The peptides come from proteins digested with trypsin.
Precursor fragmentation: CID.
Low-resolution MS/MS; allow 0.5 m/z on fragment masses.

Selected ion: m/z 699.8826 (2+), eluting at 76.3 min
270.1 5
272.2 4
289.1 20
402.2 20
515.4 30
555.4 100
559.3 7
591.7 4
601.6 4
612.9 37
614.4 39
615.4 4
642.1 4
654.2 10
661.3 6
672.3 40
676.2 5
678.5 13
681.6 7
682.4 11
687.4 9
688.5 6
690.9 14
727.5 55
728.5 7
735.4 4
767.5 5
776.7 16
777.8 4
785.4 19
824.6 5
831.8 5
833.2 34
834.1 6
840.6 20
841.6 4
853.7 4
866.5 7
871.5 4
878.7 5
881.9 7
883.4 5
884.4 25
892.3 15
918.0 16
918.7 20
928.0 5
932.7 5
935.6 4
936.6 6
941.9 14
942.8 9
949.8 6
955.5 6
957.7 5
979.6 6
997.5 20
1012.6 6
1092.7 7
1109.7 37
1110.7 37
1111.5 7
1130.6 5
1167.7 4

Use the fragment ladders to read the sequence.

Precursor: m/z 699.8826; charge: 2+; neutral mass: 1397.751 Da.

Starting from water plus a proton (19.018), the y series reads from the C-terminus:
y? 289.1: +270.1 = a gap, perhaps N + R
y? 402.2: +113.1 = L/I
y? 515.4: +113.2 = L/I
y? 614.4: +99.0 = V
y? 727.5: +113.1 = L/I
y? 840.6: +113.1 = L/I
y? 955.5: +114.9 = D
y? 1012.6: +57.1 = G
y? 1109.7: +97.1 = P
Last y ion to whole peptide (MH+): 289.1 = a gap, perhaps C + W

Starting from a proton (1.007), the b series reads from the N-terminus:
b? 559.3: +558.3 = an unresolved gap
b? 672.3: +113.0 = L/I
b? 785.4: +113.1 = L/I
b? 884.4: +99.0 = V
b? 997.5: +113.1 = L/I
b? 1167.7: +170.2 = a gap, perhaps A + V, or G + L/I
Remaining mass between the last b ion and MH+ - H2O: 213.0 = a gap, perhaps G + R, or N + V

Between the cleavages of b 1167.7 and y 289.1, by the precursor mass: 57.0 = G

So far the sequence reads [gap 289.1]PGDLLVLLG[gap 213.0], with masses in place of the unread parts. I and L are not distinguished.

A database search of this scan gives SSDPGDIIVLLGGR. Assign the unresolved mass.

SSD accounts for the 289.1 gap (calc. 289.091).
GR accounts for the 213.0 gap (calc. 213.123).
Whole peptide: calculated 1397.751 Da, measured 1397.751.

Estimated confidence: 99%
Peak assignments: [(289.1, "y3"), (402.2, "y4"), (515.4, "y5"), (614.4, "y6"), (727.5, "y7"), (840.6, "y8"), (955.5, "y9"), (1012.6, "y10"), (1109.7, "y11"), (555.4, "y11²⁺"), (612.9, "y12²⁺"), (559.3, "b6"), (672.3, "b7"), (785.4, "b8"), (884.4, "b9"), (997.5, "b10"), (1167.7, "b12"), (866.5, "b9-H2O"), (979.6, "b10-H2O"), (690.9, "precursor-H2O²⁺"), (615.4, "y6 13C"), (728.5, "y7 13C"), (841.6, "y8 13C")]